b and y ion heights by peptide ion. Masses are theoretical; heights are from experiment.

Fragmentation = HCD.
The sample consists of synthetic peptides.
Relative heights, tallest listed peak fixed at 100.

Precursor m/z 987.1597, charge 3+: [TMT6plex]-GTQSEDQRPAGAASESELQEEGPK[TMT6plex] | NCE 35
	237.17 (1) = y2²⁺
	287.19 (9) = b1
	376.28 (14) = y1
	388.24 (8) = b2
	473.33 (34) = y2
	516.30 (13) = b3
	530.35 (60) = y3
	566.28 (12) = b8²⁺
	603.33 (7) = b4
	659.39 (23) = y4
	678.84 (2) = b11²⁺
	714.36 (3) = b12²⁺
	732.37 (14) = b5
	749.88 (3) = b13²⁺
	788.44 (19) = y5
	793.39 (2) = b14²⁺
	847.40 (100) = b6
	857.91 (9) = b15²⁺
	901.43 (3) = b16²⁺
	916.49 (12) = y6
	965.95 (17) = b17²⁺
	975.46 (9) = b7
	993.01 (1) = y17²⁺
	1022.49 (7) = b18²⁺
	1029.58 (11) = y7
	1057.04 (34) = y18²⁺
	1086.52 (11) = b19²⁺
	1114.55 (16) = y19²⁺
	1131.56 (3) = b8
	1151.04 (8) = b20²⁺
	1158.62 (3) = y8
	1179.07 (1) = y20²⁺
	1215.56 (6) = b21²⁺
	1222.59 (2) = y21²⁺
	1228.61 (1) = b9
	1244.08 (3) = b22²⁺
	1245.65 (9) = y9
	1299.65 (2) = b10
	1356.67 (2) = b11
	1374.69 (2) = y10
	1427.71 (3) = b12
	1461.73 (4) = y11
	1532.76 (3) = y12
	1603.80 (2) = y13
	1660.82 (2) = y14
	1828.91 (5) = y16
	1930.89 (1) = b17

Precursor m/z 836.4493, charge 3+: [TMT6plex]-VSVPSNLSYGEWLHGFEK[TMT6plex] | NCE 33
	329.24 (13) = b1
	376.28 (20) = y1
	416.27 (15) = b2
	423.74 (57) = y5²⁺
	480.28 (8) = y6²⁺
	505.32 (15) = y2
	515.34 (51) = b3
	573.32 (9) = y7²⁺
	637.84 (4) = y8²⁺
	652.39 (27) = y3
	666.35 (5) = y9²⁺
	709.41 (100) = y4
	747.88 (5) = y10²⁺
	813.47 (19) = b6
	846.47 (53) = y5
	899.97 (7) = b14²⁺
	926.55 (15) = b7
	959.55 (18) = y6
	997.00 (4) = y15²⁺
	1013.58 (16) = b8
	1145.63 (6) = y7
	1331.69 (6) = y9
	1362.71 (21) = b11
	1661.87 (4) = b13

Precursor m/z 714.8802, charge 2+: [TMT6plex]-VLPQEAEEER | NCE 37
	175.12 (42) = y1
	304.16 (47) = y2
	329.24 (100) = b1
	433.20 (18) = y3
	442.32 (83) = b2
	494.22 (6) = y8²⁺
	539.38 (2) = b3
	550.76 (1) = y9²⁺
	562.25 (3) = y4
	633.28 (26) = y5
	667.43 (14) = b4
	762.33 (7) = y6
	796.48 (20) = b5
	867.51 (10) = b6
	890.39 (6) = y7
	987.44 (99) = y8
	996.56 (13) = b7
	1100.52 (45) = y9
	1125.60 (11) = b8
	1254.64 (10) = b9

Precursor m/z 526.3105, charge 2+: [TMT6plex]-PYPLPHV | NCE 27
	255.15 (12) = y2
	352.20 (51) = y3
	465.28 (1) = y4
	467.77 (61) = b6²⁺
	490.29 (13) = b2
	562.33 (3) = y5
	587.34 (3) = b3
	700.42 (100) = b4
	797.48 (4) = b5

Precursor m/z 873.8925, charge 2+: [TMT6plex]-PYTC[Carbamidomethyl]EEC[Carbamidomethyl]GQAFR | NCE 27
	175.12 (100) = y1
	322.19 (20) = y2
	327.22 (8) = b1
	393.22 (22) = y3
	490.29 (81) = b2
	578.30 (17) = y5
	591.33 (52) = b3
	738.34 (90) = y6
	751.36 (25) = b4
	867.38 (67) = y7
	880.41 (72) = b5
	996.42 (21) = y8
	1009.45 (83) = b6
	1156.45 (33) = y9
	1169.48 (19) = b7
	1257.50 (46) = y10
	1354.56 (25) = b9
	1420.56 (17) = y11
	1425.60 (25) = b10
	1572.67 (18) = b11

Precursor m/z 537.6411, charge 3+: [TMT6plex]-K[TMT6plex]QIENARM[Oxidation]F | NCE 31
	166.09 (22) = y1
	294.22 (45) = b1²⁺
	313.12 (13) = y2
	358.25 (58) = b2²⁺
	414.79 (55) = b3²⁺
	479.31 (67) = b4²⁺
	536.33 (100) = b5²⁺
	540.26 (6) = y4
	571.85 (81) = b6²⁺
	587.43 (6) = b1
	649.90 (15) = b7²⁺
	654.30 (9) = y5
	783.35 (18) = y6
	896.43 (9) = y7
	1024.49 (7) = y8

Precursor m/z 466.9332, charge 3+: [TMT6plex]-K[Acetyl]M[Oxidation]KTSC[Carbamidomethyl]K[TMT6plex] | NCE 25
	268.66 (8) = y2²⁺
	338.21 (60) = b3²⁺
	362.70 (7) = y4²⁺
	376.28 (84) = y1
	388.73 (59) = b4²⁺
	432.25 (40) = b5²⁺
	512.26 (8) = b6²⁺
	536.31 (100) = y2
	623.34 (78) = y3
	675.41 (10) = b3
	724.39 (33) = y4

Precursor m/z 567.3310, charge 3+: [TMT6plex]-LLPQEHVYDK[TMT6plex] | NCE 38
	343.25 (32) = b1
	376.28 (71) = y1
	445.75 (10) = y5²⁺
	456.34 (100) = b2
	474.28 (64) = b6²⁺
	491.30 (32) = y2
	523.81 (6) = b7²⁺
	553.39 (3) = b3
	622.83 (7) = y8²⁺
	654.37 (94) = y3
	662.86 (2) = b9²⁺
	679.37 (1) = y9²⁺
	681.45 (28) = b4
	753.43 (35) = y4
	810.49 (61) = b5
	890.49 (5) = y5
	947.55 (3) = b6
	1019.54 (2) = y6

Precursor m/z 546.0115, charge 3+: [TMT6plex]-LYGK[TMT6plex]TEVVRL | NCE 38
	132.10 (6) = y1
	288.20 (4) = y2
	343.25 (27) = b1
	387.27 (14) = y3
	460.80 (15) = b4²⁺
	486.34 (14) = y4
	506.32 (9) = b2
	511.33 (18) = b5²⁺
	537.35 (2) = y7²⁺
	565.86 (13) = y8²⁺
	575.85 (100) = b6²⁺
	615.38 (5) = y5
	625.38 (72) = b7²⁺
	647.39 (43) = y9²⁺
	674.92 (35) = b8²⁺
	716.43 (5) = y6
	1249.76 (2) = b7

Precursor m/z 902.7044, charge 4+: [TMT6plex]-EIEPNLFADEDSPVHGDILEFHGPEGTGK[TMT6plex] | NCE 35
	359.21 (22) = b1
	376.28 (28) = y1
	409.23 (4) = y6²⁺
	433.30 (23) = y2
	437.75 (4) = y7²⁺
	472.30 (24) = b2
	506.27 (21) = y8²⁺
	534.34 (15) = y3
	579.81 (9) = y9²⁺
	591.37 (43) = y4
	601.34 (87) = b3
	608.31 (6) = y15³⁺
	698.39 (4) = b4
	720.41 (12) = y5
	757.41 (8) = y12²⁺
	812.44 (88) = b5
	814.93 (4) = y13²⁺
	817.46 (64) = y6
	843.44 (18) = y14²⁺
	874.48 (100) = y7
	911.97 (18) = y15²⁺
	925.52 (44) = b6
	961.50 (7) = y16²⁺
	961.97 (9) = b15²⁺
	990.48 (5) = b16²⁺
	1010.03 (14) = y17²⁺
	1011.54 (24) = y8
	1047.99 (18) = b17²⁺
	1053.54 (10) = y18²⁺
	1072.59 (19) = b7
	1104.54 (10) = b18²⁺
	1143.62 (12) = b8
	1158.61 (12) = y9
	1161.08 (9) = b19²⁺
	1225.60 (15) = b20²⁺
	1233.09 (5) = y21²⁺
	1258.65 (13) = b9
	1268.61 (7) = y22²⁺
	1287.65 (6) = y10
	1299.13 (8) = b21²⁺
	1400.74 (7) = y11
	1502.72 (19) = b11
	1513.82 (5) = y12
	1589.75 (8) = b12
	1685.87 (4) = y14
	1785.87 (4) = b14

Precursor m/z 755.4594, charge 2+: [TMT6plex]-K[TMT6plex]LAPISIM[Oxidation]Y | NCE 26
	329.12 (34) = y2
	434.80 (3) = b4²⁺
	442.20 (5) = y3
	491.35 (24) = b5²⁺
	529.23 (5) = y4
	534.86 (44) = b6²⁺
	587.43 (6) = b1
	591.40 (69) = b7²⁺
	664.92 (100) = b8²⁺
	700.51 (8) = b2
	739.37 (21) = y6
	771.55 (39) = b3
	810.41 (2) = y7
	923.49 (1) = y8
	981.69 (26) = b5
	1068.72 (22) = b6
	1181.80 (32) = b7